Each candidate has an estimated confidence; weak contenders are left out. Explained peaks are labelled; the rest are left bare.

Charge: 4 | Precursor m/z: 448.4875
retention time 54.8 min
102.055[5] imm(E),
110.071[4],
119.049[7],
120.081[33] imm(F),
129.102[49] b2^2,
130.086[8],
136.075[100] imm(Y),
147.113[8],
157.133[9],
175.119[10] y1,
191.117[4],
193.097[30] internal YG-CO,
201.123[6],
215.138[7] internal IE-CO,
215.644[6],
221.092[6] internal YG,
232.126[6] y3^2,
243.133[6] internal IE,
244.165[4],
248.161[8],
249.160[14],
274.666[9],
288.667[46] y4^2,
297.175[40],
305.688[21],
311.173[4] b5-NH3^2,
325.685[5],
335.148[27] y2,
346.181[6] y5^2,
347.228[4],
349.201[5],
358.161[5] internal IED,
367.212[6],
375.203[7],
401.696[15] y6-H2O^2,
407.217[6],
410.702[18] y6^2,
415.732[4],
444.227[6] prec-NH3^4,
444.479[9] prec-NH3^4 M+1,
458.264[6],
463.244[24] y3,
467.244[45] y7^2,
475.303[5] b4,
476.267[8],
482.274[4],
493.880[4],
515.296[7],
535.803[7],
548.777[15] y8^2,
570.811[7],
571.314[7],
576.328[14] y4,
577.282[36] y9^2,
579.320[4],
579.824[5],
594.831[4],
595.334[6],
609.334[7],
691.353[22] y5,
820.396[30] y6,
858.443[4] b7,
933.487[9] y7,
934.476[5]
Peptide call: KKFAYGYIEDLKC(+57.02)R
Conf.: 99%
Formula: C82H127N21O22S
Monoisotopic mass: 1789.9185 Da
Precursor mass error: +1.3 ppm
Matched intensity: 69%
Protein: Leukocyte elastase inhibitor (SERPINB1, P30740)
Position in protein: 202-215
Species: Homo sapiens
Order taken from the database: F3-A4

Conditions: Sample organism: Homo sapiens. Experimental condition: clinical group: acute myeloid leukemia; method: Q Exactive LC-MS/MS. The sample was digested using trypsin. Tandem mass spectra were obtained by HCD.